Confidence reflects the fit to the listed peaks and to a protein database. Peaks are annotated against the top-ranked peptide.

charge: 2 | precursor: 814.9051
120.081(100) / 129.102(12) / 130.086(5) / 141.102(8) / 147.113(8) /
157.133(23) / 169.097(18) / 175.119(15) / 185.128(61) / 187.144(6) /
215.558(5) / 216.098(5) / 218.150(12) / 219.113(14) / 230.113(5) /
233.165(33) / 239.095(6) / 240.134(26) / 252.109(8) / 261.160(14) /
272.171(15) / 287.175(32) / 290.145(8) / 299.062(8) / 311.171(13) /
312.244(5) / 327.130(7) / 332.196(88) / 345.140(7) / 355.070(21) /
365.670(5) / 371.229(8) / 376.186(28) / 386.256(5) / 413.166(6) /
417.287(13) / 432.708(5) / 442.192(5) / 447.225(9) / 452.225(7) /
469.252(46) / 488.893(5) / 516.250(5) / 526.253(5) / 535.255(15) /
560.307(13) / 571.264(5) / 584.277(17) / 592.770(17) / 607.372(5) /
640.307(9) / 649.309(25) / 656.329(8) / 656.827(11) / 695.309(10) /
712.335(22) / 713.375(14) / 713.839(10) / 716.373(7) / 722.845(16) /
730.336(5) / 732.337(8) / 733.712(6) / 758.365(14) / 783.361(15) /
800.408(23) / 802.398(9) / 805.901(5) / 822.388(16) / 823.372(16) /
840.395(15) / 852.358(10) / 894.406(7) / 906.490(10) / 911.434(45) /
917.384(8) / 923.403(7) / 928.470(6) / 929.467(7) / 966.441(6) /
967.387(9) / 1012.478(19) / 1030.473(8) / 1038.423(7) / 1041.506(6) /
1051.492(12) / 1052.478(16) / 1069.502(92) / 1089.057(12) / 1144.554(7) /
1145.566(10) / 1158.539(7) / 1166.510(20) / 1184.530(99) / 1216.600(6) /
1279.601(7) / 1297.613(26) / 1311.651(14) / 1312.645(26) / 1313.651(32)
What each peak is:
y1 +K 147.113
y2 +A 218.150
y4 +HN 469.252
y5 +D 584.277
y6 +Q 712.335
y7 +Q 840.395
y8 +A 911.434
y9 +T 1012.478
y10 +G 1069.502
y10(2+) 535.255
y11 +N(deam) 1184.530
y11(2+) 592.770
y13(2+) +FL 722.845
y14(2+) +A 758.365
b2 +LA 185.128
b3 +F 332.196
b5 +LN(deam) 560.307
b12 1297.613
b12(2+) 649.309
y1-H2O 129.102
y1-NH3 130.086
y4-NH3 452.225
y6-NH3 695.309
y7-H2O 822.388
y7-NH3 823.372
y8-NH3 894.406
y10-H2O 1051.492
y10-NH3 1052.478
y10-H2O(2+) 526.253
y11-H2O 1166.510
y13-H2O(2+) 713.839
b12-H2O 1279.601
b12-H2O(2+) 640.307
a2 157.133
precursor-H2O(2+) 805.901
int(AF) 219.113
int(GTA) 230.113
int(FL-CO) 233.165
int(HN) 252.109
int(FL) 261.160
int(N(deam)GTA) 345.140
int(FLN(deam)) 376.186
int(AFLN(deam)) 447.225
F immonium 120.081
Possible peptides:
#1 LAFLN(deam)GTAQQDHNAK, probability 0.99
Formula: C70H109N21O24
Theoretical neutral mass: 1627.7954 Da
Error: +0.1 ppm
Share of listed intensity explained: 65%
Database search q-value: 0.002

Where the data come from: Proteins were digested with trypsin. Measurements were performed with Orbitrap Fusion as the instrument.